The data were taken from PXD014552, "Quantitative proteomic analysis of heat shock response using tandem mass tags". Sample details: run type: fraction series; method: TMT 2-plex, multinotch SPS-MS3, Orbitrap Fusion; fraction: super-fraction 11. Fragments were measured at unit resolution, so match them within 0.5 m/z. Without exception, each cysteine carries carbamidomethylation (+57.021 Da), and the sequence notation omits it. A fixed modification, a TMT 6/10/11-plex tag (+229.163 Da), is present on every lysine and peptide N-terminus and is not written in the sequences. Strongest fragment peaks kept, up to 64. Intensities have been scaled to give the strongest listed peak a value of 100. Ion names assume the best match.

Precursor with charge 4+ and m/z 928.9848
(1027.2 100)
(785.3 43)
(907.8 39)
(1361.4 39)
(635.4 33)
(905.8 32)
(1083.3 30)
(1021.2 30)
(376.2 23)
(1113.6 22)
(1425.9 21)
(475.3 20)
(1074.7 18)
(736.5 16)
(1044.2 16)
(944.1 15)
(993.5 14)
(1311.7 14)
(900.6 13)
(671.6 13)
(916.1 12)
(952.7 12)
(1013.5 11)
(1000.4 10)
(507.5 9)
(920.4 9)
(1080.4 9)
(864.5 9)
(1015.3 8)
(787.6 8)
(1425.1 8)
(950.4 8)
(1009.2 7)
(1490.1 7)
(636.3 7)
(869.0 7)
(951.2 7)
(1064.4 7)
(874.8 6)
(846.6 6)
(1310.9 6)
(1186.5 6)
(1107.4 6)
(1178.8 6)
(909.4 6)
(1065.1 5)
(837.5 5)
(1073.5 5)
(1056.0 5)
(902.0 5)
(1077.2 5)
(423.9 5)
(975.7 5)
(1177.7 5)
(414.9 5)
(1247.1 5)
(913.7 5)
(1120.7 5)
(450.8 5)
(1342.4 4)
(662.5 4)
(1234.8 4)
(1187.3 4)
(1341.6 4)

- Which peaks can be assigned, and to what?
  376.2 y1+, 475.3 y2+, 635.4 y3+, 736.5 y4+, 864.5 y5+, 993.5 y6+, 952.7 y14++, 1073.5 y16++, 1186.5 y18++, 900.6 b6+, 1013.5 b7+, 507.5 b7++, 671.6 b10++, 905.8 b14++, 1247.1 b20++, 1177.7 y18-H2O++, 1000.4 y15-NH3++ or y15-H2O++, 636.3 y3+ iso1

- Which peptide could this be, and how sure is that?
    DNLTNLLSQLNIQLSQDEHSQVEQTCVK (high, 99%)

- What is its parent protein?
  Signal recognition particle subunit SRP72 (SRP72, P38688), residues 4 to 31.

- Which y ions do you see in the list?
  y1, y2, y3, y4, y5, y6, y14, y16 and y18.

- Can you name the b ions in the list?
  b6, b7, b10, b14 and b20.